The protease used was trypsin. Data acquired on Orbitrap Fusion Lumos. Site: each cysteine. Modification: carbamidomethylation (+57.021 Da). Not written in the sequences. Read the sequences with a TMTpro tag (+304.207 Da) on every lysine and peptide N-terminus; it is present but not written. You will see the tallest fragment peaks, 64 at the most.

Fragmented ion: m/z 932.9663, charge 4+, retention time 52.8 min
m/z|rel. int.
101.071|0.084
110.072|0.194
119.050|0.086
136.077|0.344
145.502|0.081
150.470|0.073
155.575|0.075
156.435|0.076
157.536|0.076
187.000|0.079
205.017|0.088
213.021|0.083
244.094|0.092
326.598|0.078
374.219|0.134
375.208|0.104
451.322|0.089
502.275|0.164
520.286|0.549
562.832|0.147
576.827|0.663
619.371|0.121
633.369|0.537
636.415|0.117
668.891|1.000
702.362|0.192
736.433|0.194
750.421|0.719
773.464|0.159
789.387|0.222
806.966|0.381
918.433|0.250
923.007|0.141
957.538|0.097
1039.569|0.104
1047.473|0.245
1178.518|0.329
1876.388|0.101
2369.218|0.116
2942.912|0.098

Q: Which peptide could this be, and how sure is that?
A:
1. AFIHHELLAYLYSSADQSSLMEESAEQAQR	near certain, 99%

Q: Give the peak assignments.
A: 668.891 is b9^2, 750.421 is b10^2, 576.827 is b7^2, 520.286 is b6^2, 633.369 is b8^2, 806.966 is b11^2, 136.077 is Y immonium, 1178.518 is y10, 918.433 is y8, 1047.473 is y9, 789.387 is y7, 110.072 is H immonium, 702.362 is y6, 502.275 is y4, 773.464 is b4, 923.007 is b13-H2O^2, 374.219 is y3, 636.415 is b3, 1039.569 is b6, 244.094 is int(DQ), 101.071 is Q immonium

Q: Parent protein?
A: Dynamin-2 (Dnm2, P39054), residues 689 to 718.

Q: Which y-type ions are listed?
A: y3, y4, y6, y7, y8, y9 and y10.

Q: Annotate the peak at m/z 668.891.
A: At m/z 668.891 the ion is b9^2, which denotes the first 9 residues (AFIHHELLA), charge 2+.

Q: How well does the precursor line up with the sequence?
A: The expected m/z is 932.9601, making the error +6.6 ppm.